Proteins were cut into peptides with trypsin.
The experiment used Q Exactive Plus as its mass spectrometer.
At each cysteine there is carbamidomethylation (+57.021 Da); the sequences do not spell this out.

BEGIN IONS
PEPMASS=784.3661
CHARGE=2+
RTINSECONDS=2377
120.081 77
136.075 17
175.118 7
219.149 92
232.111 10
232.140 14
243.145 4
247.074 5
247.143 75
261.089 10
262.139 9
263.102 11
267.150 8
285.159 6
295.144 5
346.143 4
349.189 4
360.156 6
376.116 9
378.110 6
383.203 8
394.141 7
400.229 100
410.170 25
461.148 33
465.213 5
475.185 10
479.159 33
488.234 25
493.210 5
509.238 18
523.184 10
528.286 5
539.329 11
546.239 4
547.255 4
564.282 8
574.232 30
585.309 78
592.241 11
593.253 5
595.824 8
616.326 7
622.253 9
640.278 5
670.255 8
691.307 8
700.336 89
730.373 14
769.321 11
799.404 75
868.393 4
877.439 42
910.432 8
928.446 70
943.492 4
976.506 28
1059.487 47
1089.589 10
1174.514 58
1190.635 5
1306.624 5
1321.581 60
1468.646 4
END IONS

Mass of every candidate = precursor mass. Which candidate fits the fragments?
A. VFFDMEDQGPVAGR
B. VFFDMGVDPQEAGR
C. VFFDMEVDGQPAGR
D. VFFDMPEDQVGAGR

C, that is, VFFDMEVDGQPAGR. Series b and y, matched ions: 12 for A, 10 for B, 17 for C and 10 for D.

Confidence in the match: 99%
Annotated peaks: immonium F 120.081, y1 175.118, a2 219.149, y2 232.140, internal-DM 247.074, b2 247.143, internal-ME 261.089, internal-FD 263.102, internal-FF-CO 267.150, internal-FF 295.144, internal-MEV 360.156, internal-DME 376.116, y4-NH3 383.203, internal-FDM 394.141, y4 400.229, internal-FFD 410.170, internal-DMEV 475.185, b4 509.238, internal-FDME 523.184, y5 528.286, y6 585.309, b5 640.278, y7 700.336, b6 769.321, y8 799.404, b7 868.393, y9-H2O 910.432, y9 928.446, y10 1059.487, y11 1174.514, y12 1321.581, y13 1468.646